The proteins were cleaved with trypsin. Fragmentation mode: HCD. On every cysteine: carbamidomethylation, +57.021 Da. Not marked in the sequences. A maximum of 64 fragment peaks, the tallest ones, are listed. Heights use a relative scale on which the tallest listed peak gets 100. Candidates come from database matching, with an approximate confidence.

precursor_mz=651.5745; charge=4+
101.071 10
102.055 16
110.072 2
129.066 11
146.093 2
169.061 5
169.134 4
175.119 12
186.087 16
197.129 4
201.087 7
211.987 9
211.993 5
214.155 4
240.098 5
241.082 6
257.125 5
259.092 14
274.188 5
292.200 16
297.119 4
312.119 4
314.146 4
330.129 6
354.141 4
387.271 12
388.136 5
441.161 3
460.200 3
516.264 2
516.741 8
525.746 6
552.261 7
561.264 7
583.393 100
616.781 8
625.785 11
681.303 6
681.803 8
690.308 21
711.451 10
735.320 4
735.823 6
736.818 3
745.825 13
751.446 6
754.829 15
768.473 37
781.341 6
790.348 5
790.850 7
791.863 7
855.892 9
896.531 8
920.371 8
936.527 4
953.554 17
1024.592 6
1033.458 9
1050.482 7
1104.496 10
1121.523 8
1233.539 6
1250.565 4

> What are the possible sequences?
QLAQHDEDLAEEEAAGQGQPVLVR
Posterior probability: 0.99

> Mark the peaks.
101.071: a1
102.055: immonium E
110.072: immonium H
129.066: int. AG
169.134: int. PV-CO
175.119: y1
186.087: int. GQ
197.129: int. PV
201.087: int. AE
214.155: a2
241.082: int. EE-H2O
257.125: int. AGQ
259.092: int. EE
274.188: y2
292.200: y5(2+)
312.119: int. AEE-H2O
314.146: int. QGQ
330.129: int. AEE
387.271: y3
388.136: int. EEE
460.200: b8-H2O(2+)
516.741: b9-H2O(2+)
525.746: b9(2+)
552.261: b10-H2O(2+)
561.264: b10(2+)
583.393: y5
616.781: b11-H2O(2+)
625.785: b11(2+)
681.303: b12-H2O(2+)
681.803: b12-H2O(2+) iso1
690.308: b12(2+)
711.451: y6
745.825: b13-H2O(2+)
751.446: y7-NH3
754.829: b13(2+)
768.473: y7
781.341: b14-H2O(2+)
790.348: b14(2+)
790.850: b14(2+) iso1
896.531: y8
920.371: b8-NH3
936.527: y9-NH3
953.554: y9
1024.592: y10
1033.458: b9-NH3
1050.482: b9
1104.496: b10-NH3
1121.523: b10
1233.539: b11-NH3
1250.565: b11

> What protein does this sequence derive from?
MAP kinase-interacting serine/threonine-protein kinase 2 (MKNK2, Q9HBH9), residues 405 to 428.